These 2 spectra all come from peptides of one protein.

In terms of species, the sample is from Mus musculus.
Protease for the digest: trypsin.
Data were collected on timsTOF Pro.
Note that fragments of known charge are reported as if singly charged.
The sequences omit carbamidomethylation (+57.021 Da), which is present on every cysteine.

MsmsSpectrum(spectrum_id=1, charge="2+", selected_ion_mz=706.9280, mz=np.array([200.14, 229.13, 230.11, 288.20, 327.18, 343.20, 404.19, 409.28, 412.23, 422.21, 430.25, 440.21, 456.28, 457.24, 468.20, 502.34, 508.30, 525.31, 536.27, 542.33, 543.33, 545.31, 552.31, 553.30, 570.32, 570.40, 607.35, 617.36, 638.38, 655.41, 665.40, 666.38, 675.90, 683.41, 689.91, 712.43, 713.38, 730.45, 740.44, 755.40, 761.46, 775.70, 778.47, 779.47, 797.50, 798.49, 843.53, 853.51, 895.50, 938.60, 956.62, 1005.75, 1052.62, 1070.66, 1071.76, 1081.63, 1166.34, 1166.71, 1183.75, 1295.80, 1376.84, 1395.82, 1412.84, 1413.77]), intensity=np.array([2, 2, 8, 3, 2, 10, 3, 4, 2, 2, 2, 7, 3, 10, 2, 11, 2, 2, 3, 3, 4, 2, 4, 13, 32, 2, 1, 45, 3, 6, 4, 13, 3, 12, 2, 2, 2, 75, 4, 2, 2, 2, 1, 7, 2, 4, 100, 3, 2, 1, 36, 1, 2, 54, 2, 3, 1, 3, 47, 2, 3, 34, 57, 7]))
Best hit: TQLNLLLDK[hydroxyisobutyryl]LR (90%)
What each peak is:
y2: 288.20
y3: 502.34
y4: 617.36
y5: 730.45
y6: 843.53
y7: 956.62
y8: 1070.66
y9: 1183.75
b2: 230.11
b3: 343.20
b4: 457.24
b5: 570.32
b6: 683.41
y5-H2O: 712.43
y7-H2O: 938.60
y9-NH3: 1166.71
b4-NH3: 440.21
b5-H2O: 552.31
b5-NH3: 553.30
b6-H2O: 665.40
b6-NH3: 666.38
b7-H2O: 778.47
b7-NH3: 779.47
a5: 542.33
parent: 1412.84

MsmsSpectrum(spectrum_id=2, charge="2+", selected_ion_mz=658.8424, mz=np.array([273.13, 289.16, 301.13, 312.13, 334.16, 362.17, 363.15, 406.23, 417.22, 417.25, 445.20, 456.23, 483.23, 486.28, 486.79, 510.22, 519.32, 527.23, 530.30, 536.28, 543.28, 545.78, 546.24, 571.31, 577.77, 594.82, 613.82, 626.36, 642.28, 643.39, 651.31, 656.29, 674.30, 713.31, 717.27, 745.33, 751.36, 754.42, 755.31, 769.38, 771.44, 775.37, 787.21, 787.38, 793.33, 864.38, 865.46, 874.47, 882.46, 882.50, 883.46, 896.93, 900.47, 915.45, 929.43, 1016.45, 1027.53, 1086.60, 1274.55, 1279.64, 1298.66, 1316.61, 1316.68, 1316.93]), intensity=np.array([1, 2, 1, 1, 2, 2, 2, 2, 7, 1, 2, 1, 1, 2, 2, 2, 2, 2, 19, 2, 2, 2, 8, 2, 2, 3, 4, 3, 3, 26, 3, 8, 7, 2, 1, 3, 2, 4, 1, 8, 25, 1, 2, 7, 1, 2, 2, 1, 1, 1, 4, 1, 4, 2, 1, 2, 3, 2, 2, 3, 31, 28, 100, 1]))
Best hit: ETDK[Lactyl]QILQNR (90%)
What each peak is:
y2: 289.16
y3: 417.22
y4: 530.30
y5: 643.39
y6: 771.44
y7++: 486.28
y8: 1086.60
b4: 546.24
b5: 674.30
b6: 787.38
b7: 900.47
y5-NH3: 626.36
y6-NH3: 754.42
b5-H2O: 656.29
b6-H2O: 769.38
b7-H2O: 882.46
b7-NH3: 883.46
parent: 1316.68

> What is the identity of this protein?
Unconventional myosin-VI (Myo6, Q64331).

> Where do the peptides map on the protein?
ETDKQILQNR (286-295), TQLNLLLDKLR (649-659).

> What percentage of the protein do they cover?
Out of 1262 residues, 21; that is 2%.